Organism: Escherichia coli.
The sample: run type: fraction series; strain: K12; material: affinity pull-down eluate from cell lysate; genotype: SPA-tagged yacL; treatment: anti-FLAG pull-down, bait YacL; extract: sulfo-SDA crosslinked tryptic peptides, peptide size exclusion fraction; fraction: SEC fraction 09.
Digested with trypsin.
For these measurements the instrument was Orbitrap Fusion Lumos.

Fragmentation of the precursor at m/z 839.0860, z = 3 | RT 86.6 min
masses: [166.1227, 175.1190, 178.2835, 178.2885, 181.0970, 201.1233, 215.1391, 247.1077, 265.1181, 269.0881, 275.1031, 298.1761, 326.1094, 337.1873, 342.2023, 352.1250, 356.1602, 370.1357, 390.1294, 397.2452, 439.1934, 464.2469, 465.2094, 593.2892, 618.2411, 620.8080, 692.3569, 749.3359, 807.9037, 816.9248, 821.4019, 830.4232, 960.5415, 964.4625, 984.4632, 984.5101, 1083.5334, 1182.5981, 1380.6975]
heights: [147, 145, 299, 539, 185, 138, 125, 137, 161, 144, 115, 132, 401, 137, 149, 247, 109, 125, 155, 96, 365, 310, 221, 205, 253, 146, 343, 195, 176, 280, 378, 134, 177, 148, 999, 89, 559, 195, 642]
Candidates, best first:
1. EYDLDLITTAPTVVYEVETTSR, 90%
Elemental formula: C111H175N25O41
Backbone bonds with an ion: 10 of 21
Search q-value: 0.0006
Taxon: Escherichia coli
Neutral mass: 2514.236 Da
Annotation: 984.4632 -> y8 | 1380.6975 -> y12 | 1083.5334 -> y9 | 821.4019 -> y7 | 692.3569 -> y6 | 464.2469 -> y4 | 618.2411 -> b5-H2O | 593.2892 -> y5 | 1182.5981 -> y10 | 749.3359 -> b6 | 265.1181 -> a2 | 390.1294 -> b3-H2O | 342.2023 -> int LDL | 175.1190 -> y1 | 201.1233 -> int TV | 298.1761 -> int PTV | 215.1391 -> int IT | 275.1031 -> b2-H2O | 397.2452 -> int PTVV